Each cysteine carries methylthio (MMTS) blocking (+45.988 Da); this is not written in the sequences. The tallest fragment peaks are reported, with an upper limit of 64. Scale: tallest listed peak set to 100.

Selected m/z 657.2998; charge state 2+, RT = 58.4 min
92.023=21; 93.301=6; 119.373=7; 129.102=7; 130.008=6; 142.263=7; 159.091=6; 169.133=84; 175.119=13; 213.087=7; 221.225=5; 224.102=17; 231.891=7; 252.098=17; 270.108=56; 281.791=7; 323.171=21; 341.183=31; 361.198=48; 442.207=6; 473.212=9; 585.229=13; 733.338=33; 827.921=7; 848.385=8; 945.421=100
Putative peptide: DGPVPDAWDWR
Match confidence: very strong
Mods: none; Calculated mass: 1312.5836 Da; Intensity explained: 55%; Bonds covered: 5 of 10; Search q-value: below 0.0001; Order taken from the database: D1-P3, P5-D6, A7-D9
Fragment ions: imm. W (159.091), y1 (175.119), internal-PD (213.087), b3-H2O (252.098), b3 (270.108), y2 (361.198), y7++ (473.212), internal-PDAWD (585.229), y5 (733.338), y7 (945.421)

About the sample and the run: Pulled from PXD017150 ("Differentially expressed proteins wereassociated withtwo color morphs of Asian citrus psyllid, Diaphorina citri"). The sample is from Diaphorina citri. The digest was prepared with trypsin. Instrument of acquisition: Q Exactive.